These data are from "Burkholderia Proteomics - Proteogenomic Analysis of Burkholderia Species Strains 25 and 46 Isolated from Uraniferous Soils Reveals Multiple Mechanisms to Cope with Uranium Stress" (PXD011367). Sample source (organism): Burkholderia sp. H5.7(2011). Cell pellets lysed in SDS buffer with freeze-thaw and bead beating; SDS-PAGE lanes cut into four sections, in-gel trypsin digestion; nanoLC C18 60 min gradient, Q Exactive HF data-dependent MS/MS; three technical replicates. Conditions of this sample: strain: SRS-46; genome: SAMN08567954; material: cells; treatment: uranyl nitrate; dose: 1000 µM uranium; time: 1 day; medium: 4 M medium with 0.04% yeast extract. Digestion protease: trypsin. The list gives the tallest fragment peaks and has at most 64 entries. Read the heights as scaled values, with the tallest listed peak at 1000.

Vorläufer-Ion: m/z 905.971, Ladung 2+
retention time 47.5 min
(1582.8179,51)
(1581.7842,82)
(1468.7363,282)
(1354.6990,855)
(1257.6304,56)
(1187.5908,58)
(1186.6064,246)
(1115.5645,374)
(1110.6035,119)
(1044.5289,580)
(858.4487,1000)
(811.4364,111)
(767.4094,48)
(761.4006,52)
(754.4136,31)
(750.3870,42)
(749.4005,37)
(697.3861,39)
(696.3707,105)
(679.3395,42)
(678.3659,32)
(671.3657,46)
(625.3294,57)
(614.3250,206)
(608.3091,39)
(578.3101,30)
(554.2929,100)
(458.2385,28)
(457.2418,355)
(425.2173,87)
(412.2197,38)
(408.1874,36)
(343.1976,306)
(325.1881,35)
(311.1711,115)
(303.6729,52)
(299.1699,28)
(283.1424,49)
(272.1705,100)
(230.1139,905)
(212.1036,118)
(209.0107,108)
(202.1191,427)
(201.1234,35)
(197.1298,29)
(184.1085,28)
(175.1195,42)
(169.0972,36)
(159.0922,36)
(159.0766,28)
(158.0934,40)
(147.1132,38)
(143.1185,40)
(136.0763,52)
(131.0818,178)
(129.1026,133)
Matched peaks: y2 = 272.1705, y6 = 614.3250, y7 = 761.4006, y8 = 858.4487, y9 = 1044.5289, y10 = 1115.5645, y11 = 1186.6064, y12 = 1257.6304, y13 = 1354.6990, y14 = 1468.7363, b1 = 159.0766, b2 = 230.1139, b3 = 343.1976, b4 = 457.2418, b5 = 554.2929, b6 = 625.3294, b7 = 696.3707, b8 = 767.4094, b2-H2O = 212.1036, b3-H2O = 325.1881, b6-NH3 = 608.3091, b7-H2O = 678.3659, b7-NH3 = 679.3395, b8-H2O = 749.4005, b8-NH3 = 750.3870, a1 = 131.0818, a2 = 202.1191, PA internal = 169.0972, NPA internal = 283.1424, ALN internal = 299.1699, PAAA internal = 311.1711, W immonium = 159.0922
Rank 1: (cam)-TALNPAAAWPFPTGSRP (prob. 80%)